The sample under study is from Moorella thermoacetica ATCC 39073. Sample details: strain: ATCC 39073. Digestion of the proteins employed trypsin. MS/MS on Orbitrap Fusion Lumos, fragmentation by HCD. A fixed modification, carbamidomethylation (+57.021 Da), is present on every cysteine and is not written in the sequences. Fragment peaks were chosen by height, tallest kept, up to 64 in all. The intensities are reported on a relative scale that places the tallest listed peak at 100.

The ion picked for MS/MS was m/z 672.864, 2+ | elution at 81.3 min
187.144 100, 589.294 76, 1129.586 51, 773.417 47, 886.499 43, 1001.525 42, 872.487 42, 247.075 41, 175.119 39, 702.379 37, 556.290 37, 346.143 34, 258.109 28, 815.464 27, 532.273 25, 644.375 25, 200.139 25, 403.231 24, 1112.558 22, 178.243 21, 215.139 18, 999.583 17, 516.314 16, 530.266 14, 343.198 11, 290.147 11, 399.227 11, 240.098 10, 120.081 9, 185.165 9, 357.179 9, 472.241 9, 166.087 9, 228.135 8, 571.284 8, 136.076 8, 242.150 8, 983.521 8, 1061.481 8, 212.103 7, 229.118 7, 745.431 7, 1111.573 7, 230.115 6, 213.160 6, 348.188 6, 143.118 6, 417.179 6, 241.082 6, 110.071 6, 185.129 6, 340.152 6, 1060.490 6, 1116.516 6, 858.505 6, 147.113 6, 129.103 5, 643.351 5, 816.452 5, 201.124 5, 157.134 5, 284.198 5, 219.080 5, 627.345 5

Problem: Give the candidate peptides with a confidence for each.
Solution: MDVIALIGPSGSGK
Estimated probability: 0.99

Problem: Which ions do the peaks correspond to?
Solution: y1-H2O (129.103), y1 (147.113), a2 (219.080), b2 (247.075), internal VIA (284.198), b3 (346.143), y4 (348.188), y9-H2O++ (399.227), b5 (530.266), y6 (532.273), y7-H2O (571.284), y7 (589.294), b6 (643.351), y8 (702.379), y9 (815.464), y10 (886.499), y11 (999.583)

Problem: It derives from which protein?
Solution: Asp23/Gls24 family envelope stress response protein (Moth_1186, Q2RJ89), residues 1 to 14; it is shared, with other genes numbering 1.

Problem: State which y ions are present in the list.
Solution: y1, y4, y6, y7, y8, y9, y10 and y11.

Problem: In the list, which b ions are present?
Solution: b2, b3, b5 and b6.